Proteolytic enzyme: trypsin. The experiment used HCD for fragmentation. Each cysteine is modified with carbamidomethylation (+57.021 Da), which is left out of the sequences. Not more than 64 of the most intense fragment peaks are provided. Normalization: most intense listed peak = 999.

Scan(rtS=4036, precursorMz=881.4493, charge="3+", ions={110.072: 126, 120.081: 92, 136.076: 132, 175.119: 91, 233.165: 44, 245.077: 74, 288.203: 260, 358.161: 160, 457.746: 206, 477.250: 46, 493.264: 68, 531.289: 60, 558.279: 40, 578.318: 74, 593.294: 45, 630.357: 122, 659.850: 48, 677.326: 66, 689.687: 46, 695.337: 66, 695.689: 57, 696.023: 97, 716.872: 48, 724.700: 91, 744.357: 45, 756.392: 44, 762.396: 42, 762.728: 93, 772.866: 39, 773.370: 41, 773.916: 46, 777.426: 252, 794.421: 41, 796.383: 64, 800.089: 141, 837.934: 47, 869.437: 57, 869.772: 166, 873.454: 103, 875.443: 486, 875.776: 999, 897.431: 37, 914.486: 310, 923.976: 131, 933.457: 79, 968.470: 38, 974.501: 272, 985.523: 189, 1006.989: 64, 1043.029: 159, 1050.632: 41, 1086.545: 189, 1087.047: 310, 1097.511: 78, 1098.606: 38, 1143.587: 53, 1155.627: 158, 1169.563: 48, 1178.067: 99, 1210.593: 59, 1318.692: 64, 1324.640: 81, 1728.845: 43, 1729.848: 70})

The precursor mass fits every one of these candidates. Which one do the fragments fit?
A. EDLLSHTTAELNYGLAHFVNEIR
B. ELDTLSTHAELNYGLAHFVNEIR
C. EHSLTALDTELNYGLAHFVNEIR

A; EDLLSHTTAELNYGLAHFVNEIR. The counts of b and y ions that match are 37 for A, 29 for B and 26 for C.

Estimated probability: 99%
Peaks accounted for: immonium H at 110.07; immonium F at 120.08; immonium Y at 136.08; y1 at 175.12; b2 at 245.08; y2 at 288.20; b3 at 358.16; y7²⁺ at 457.75; y8²⁺ at 493.26; y4 at 531.29; b5 at 558.28; y10²⁺ at 578.32; y5 at 630.36; y11²⁺ at 659.85; b6-H2O at 677.33; b6 at 695.34; y12²⁺ at 716.87; b13²⁺ at 744.36; y20³⁺ at 762.40; y20³⁺ isotope at 762.73; b14²⁺ at 772.87; b14²⁺ isotope at 773.37; y6 at 777.43; b7 at 796.38; y21³⁺ at 800.09; y14²⁺ at 837.93; a8 at 869.44; y15²⁺ at 873.45; precursor-H2O³⁺ at 875.44; precursor-NH3³⁺ at 875.78; b8 at 897.43; y7 at 914.49; y16²⁺ at 923.98; b17²⁺ at 933.46; b9 at 968.47; y17²⁺ at 974.50; y8 at 985.52; b18²⁺ at 1006.99; y18²⁺ at 1043.03; y19²⁺ at 1086.55; y19²⁺ isotope at 1087.05; b10 at 1097.51; y9 at 1098.61; y10 at 1155.63; b21-NH3²⁺ at 1169.56; b21²⁺ at 1178.07; b11 at 1210.59; y11 at 1318.69; b12 at 1324.64; b16 at 1728.85; b16 isotope at 1729.85